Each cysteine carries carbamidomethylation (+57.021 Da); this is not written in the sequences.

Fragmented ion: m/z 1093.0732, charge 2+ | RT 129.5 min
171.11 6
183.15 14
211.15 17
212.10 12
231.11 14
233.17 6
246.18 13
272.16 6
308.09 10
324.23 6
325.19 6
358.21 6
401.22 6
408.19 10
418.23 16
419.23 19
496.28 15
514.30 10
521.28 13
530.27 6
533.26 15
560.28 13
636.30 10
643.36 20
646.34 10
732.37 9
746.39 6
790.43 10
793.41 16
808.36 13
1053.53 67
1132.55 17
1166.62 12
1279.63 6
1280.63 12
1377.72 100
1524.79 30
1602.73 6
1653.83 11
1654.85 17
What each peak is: 246.18 y2 +VK; 418.23 y4 +GD; 533.26 y5 +D; 646.34 y6 +I; 793.41 y7 +F; 1053.53 y9 +PY; 1166.62 y10 +L; 1377.72 y12 +PN; 1524.79 y13 +F; 1653.83 y14 +E; 419.23 b4; 231.11 b2-18; 401.22 b4-18; 514.30 b5-18; 643.36 b6-18; 790.43 b7-18; 171.11 internal LG; 183.15 internal LP-28; 211.15 internal LP; 212.10 internal PN; 272.16 internal TLG; 325.19 internal PNL; 408.19 internal PYF; 521.28 internal LPYF; 636.30 internal PYFID; 732.37 internal PNLPYF
ID: FTLGLEFPNLPYFIDGDVK, 99%
Elemental formula: C106H153N21O29 | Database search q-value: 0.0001 | Precursor neutral mass: 2184.132 Da | Stretches of unproven order: F1-G4, P8-N9, P11-Y12, G16-D17, V18-K19

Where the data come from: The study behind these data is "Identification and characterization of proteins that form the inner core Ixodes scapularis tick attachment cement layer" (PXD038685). Species in the dataset: Ixodes scapularis and Oryctolagus cuniculus. The protease here was trypsin. Instrument for these spectra: Q Exactive HF.